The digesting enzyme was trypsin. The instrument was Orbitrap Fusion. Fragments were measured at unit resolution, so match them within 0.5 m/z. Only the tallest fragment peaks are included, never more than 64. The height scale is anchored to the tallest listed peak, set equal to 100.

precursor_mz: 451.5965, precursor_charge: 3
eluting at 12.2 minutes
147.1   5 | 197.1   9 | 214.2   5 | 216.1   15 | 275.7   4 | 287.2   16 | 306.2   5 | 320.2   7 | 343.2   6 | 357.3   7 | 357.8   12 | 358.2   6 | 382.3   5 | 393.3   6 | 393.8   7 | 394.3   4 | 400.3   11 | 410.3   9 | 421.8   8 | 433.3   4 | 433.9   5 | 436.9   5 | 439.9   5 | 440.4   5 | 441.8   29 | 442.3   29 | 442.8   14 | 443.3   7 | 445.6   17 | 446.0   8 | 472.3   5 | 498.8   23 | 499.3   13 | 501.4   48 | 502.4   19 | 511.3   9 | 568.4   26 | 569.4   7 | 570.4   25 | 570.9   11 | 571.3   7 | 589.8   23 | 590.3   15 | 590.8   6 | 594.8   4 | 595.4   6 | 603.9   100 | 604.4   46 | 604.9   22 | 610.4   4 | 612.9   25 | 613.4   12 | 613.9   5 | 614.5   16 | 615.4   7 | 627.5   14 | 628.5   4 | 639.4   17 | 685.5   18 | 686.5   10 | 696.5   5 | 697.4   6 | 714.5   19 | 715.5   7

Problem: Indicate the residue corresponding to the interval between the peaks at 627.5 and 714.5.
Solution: Taking the difference yields 87.0, in agreement with serine (S), residue mass 87.0.

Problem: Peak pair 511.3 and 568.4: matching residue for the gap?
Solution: The difference is 57.1, which corresponds to glycine (G), residue mass 57.0.

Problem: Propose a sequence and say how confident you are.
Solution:
  GRPVTGASNRPLK (99%)

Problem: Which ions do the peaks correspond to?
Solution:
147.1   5 y1 | 197.1   9 unassigned | 214.2   5 b2 | 216.1   15 unassigned | 275.7   4 unassigned | 287.2   16 unassigned | 306.2   5 unassigned | 320.2   7 b7 2+ | 343.2   6 unassigned | 357.3   7 y3 | 357.8   12 y6 2+ | 358.2   6 unassigned | 382.3   5 unassigned | 393.3   6 unassigned | 393.8   7 unassigned | 394.3   4 unassigned | 400.3   11 unassigned | 410.3   9 b4 | 421.8   8 y8 2+ | 433.3   4 unassigned | 433.9   5 unassigned | 436.9   5 unassigned | 439.9   5 unassigned | 440.4   5 unassigned | 441.8   29 unassigned | 442.3   29 unassigned | 442.8   14 unassigned | 443.3   7 unassigned | 445.6   17 unassigned | 446.0   8 unassigned | 472.3   5 y9 2+ | 498.8   23 b10 2+ | 499.3   13 unassigned | 501.4   48 unassigned | 502.4   19 unassigned | 511.3   9 b5 | 568.4   26 b6 | 569.4   7 b6 iso1 | 570.4   25 y11 2+ | 570.9   11 unassigned | 571.3   7 unassigned | 589.8   23 unassigned | 590.3   15 unassigned | 590.8   6 unassigned | 594.8   4 unassigned | 595.4   6 unassigned | 603.9   100 b12 2+ | 604.4   46 unassigned | 604.9   22 unassigned | 610.4   4 unassigned | 612.9   25 unassigned | 613.4   12 unassigned | 613.9   5 unassigned | 614.5   16 unassigned | 615.4   7 unassigned | 627.5   14 y5 | 628.5   4 y5 iso1 | 639.4   17 b7 | 685.5   18 unassigned | 686.5   10 unassigned | 696.5   5 unassigned | 697.4   6 unassigned | 714.5   19 y6 | 715.5   7 y6 iso1

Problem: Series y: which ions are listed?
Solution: y1, y3, y5, y6, y8, y9 and y11.

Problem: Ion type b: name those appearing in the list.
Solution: b2, b4, b5, b6, b7, b10 and b12.

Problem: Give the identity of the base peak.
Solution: The signal at m/z 603.9 corresponds to b12 2+, namely the first 12 residues (GRPVTGASNRPL), charge 2+.